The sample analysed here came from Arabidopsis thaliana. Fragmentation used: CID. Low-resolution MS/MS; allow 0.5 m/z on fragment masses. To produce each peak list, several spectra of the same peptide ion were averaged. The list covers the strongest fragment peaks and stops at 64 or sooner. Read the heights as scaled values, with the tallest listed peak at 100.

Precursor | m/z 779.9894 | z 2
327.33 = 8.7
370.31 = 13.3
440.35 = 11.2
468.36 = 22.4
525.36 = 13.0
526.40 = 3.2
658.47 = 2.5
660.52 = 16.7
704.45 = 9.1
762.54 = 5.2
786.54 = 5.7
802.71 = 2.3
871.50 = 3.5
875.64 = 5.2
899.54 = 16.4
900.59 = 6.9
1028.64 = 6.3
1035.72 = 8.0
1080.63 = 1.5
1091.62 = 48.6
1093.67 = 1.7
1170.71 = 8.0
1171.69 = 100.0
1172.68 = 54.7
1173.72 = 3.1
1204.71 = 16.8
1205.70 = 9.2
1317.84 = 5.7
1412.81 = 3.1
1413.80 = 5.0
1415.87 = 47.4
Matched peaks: y3 +K(+144.10)PK(+144.10) = 660.52, y7 = 1091.62, y8 +L = 1204.71, y9 +L = 1317.84, b3 +(+144.10)-PLL = 468.36, b4 +G = 525.36, b6 +C(+57.02)T = 786.54, b7 +I = 899.54, b8 +K(+144.10) = 1171.69, y2-H2O = 370.31, a2 = 327.33, a3 = 440.35, a7 = 871.50, b4 isotope = 526.40, b7 isotope = 900.59, b8 isotope = 1172.68, y8 isotope = 1205.70
Call: (+144.10)-PLLGC(+57.02)TIK(+144.10)PK(+144.10) [firm, 99%]
Molecular formula: C63[13C]9H127N16[15N]3O16S | Calculated monoisotopic mass: 1557.9642 Da | Intensity explained: 77% | Protein: Ribulose bisphosphate carboxylase large chain (rbcL, O03042) | Taxon: Arabidopsis thaliana